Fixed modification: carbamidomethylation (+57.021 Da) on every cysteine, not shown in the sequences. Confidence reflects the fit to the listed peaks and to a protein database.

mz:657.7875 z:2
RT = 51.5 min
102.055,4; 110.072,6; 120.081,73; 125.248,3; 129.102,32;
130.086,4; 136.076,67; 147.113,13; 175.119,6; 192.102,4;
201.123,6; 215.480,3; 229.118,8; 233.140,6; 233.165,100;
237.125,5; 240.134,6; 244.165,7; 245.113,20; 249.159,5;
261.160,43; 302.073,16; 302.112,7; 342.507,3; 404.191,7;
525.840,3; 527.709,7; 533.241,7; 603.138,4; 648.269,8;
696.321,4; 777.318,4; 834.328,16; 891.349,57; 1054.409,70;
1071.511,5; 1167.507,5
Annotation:
  102.055 immonium E
  120.081 immonium F
  129.102 y1-H2O
  130.086 y1-NH3
  136.076 immonium Y
  147.113 y1
  233.165 a2
  244.165 y2
  261.160 b2
  404.191 y3
  527.709 y9 2+
  533.241 y4
  648.269 y5
  777.318 y6
  834.328 y7
  891.349 y8
  1054.409 y9
  1167.507 y10
Hits:
1. FLYGGEDECPK, 99%
Intensity explained: 81%; Observed mass: 1313.560 Da

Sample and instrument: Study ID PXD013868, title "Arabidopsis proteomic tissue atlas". Sample origin: Arabidopsis thaliana. Sample details: strain: Columbia-0; genotype: wild type. Enzymatic digestion was performed using trypsin. Measured on Q Exactive HF (HCD).